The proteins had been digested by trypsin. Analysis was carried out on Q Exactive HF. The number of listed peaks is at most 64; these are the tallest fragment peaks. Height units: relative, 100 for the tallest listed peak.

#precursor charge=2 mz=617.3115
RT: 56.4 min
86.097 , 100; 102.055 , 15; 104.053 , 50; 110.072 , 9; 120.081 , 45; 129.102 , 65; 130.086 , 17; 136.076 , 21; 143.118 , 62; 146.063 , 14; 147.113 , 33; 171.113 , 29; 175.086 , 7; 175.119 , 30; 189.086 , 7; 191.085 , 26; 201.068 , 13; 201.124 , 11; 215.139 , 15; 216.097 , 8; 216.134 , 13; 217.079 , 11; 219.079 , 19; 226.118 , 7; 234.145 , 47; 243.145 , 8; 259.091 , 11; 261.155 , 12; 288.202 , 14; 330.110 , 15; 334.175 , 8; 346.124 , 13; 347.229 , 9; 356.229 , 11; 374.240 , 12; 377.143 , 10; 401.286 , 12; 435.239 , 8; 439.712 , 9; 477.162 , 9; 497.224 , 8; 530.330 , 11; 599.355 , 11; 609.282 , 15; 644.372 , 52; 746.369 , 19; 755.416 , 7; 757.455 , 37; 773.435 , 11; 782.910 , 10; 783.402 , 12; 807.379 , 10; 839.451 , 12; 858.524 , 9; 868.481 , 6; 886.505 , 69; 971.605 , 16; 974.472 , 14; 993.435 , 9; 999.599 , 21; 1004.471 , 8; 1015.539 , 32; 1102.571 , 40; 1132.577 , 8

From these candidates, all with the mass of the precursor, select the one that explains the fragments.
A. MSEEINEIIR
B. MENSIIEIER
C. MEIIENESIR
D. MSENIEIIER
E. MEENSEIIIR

MSEEINEIIR, candidate A. Matching b and y ions: 11 for A, 2 for B, 3 for C, 6 for D and 4 for E.

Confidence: 99%
Assignments: 86.097 = L/I immonium, 102.055 = E immonium, 104.053 = M immonium, 175.119 = y1, 189.086 = internal SE-CO, 191.085 = a2, 201.068 = b2-H2O, 217.079 = internal SE, 219.079 = b2, 259.091 = internal EE, 288.202 = y2, 330.110 = b3-H2O, 346.124 = internal SEE, 401.286 = y3, 435.239 = y7-NH3++, 477.162 = b4, 530.330 = y4, 644.372 = y5, 757.455 = y6, 868.481 = y7-H2O, 886.505 = y7, 1015.539 = y8, 1102.571 = y9